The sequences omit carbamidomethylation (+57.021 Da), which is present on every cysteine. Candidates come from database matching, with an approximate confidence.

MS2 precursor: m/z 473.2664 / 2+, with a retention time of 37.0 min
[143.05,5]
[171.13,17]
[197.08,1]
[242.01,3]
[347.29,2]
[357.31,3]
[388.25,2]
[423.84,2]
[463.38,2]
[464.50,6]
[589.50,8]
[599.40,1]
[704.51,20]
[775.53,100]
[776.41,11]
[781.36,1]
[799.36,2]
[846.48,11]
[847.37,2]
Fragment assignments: y3 +TVK 347.29 | y5 +LE 589.50 | y6 +D 704.51 | y7 +A 775.53 | y7(2+) 388.25 | y8 +A 846.48 | y8(2+) 423.84 | b2 +VA 171.13 | b3 +A 242.01 | b4 +D 357.31 | b6 +LE 599.40 | a2 143.05 | prec-H2O(2+) 464.50 | y7 iso1 776.41 | y8 iso1 847.37
Putative peptide: VAADLETVK [99%]
Modifications: none; Precursor mass error: +0.4 ppm; Cleavages seen: 5 of 8; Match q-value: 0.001; Neutral mass: 944.518 Da; Peptide ends: one end was not made by the enzyme; Order not fixed by the main ion series: L5-E6, T7-K9

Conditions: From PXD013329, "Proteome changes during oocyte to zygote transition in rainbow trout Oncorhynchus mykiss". The analysed material came from Oncorhynchus mykiss. Sample conditions: material: egg; extract: 1% SDS lysate, in-gel trypsin digest. The protease used was trypsin. Fragment spectra were generated by CID and measured on LTQ Orbitrap Elite. MS2 resolution: low (0.5 m/z tolerance).